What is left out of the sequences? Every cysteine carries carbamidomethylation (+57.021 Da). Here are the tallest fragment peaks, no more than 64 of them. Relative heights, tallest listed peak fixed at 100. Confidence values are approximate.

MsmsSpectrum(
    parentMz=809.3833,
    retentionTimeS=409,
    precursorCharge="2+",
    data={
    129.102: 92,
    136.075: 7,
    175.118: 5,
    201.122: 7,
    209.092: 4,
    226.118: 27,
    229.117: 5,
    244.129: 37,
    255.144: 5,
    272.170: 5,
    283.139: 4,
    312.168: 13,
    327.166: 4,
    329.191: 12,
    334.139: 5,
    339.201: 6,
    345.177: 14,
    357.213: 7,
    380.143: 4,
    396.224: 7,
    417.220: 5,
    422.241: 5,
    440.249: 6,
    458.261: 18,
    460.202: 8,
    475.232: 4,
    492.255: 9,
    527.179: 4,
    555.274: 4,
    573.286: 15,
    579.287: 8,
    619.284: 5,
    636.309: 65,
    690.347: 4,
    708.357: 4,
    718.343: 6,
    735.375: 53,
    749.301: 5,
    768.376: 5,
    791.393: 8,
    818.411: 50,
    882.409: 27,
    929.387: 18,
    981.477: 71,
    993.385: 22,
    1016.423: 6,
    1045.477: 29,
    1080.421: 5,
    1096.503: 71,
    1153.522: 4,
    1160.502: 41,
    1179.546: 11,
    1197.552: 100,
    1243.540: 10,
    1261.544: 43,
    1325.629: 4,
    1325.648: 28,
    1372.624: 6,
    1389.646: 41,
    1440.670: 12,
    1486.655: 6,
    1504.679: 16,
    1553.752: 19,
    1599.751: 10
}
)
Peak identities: y1 at 175.118; y2 at 272.170; y3 at 329.191; y4 at 492.255; y5 at 579.287; y6 at 636.309; y7 at 735.375; y8 at 882.409; y9 at 1045.477; y10 at 1160.502; y11 at 1261.544; y12 at 1389.646; y13 at 1504.679; b2 at 229.117; b3 at 357.213; b4 at 458.261; b5 at 573.286; y2-17 at 255.144; y3-17 at 312.168; y4-17 at 475.232; y6-17 at 619.284; y8-64 at 818.411; y9-64 at 981.477; y10-64 at 1096.503; y11-64 at 1197.552; y11-18 at 1243.540; y12-64 at 1325.648; y12-17 at 1372.624; y13-64 at 1440.670; y13-18 at 1486.655; b3-18 at 339.201; b4-18 at 440.249; b5-18 at 555.274; b6-18 at 718.343; a2 at 201.122; internal DK at 244.129; internal DKT-18 at 327.166; internal DKT at 345.177; internal TDY at 380.143; internal DKTD at 460.202; internal TDYM[+15.9949] at 527.179; imm(Y) at 136.075
Best hit: IDKTDYM[+15.9949]VGSYGPR [99%]
Modified residues: oxidation on M7 | Molecular formula: C70H108N18O24S | Calculated monoisotopic mass: 1616.7505 Da | Intensity explained: 77% | Bonds covered: 13 of 13 | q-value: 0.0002 | Precursor neutral mass: 1616.752 Da | Order taken from the database: none

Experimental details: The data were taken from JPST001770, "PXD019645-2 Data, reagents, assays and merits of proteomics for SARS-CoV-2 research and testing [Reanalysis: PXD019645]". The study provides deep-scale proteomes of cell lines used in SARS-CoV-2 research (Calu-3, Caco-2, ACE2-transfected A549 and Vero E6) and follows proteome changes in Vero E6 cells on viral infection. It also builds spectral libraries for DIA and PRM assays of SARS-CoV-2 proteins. The peptides come from proteins digested with trypsin. Acquisition was done on Orbitrap Fusion Lumos.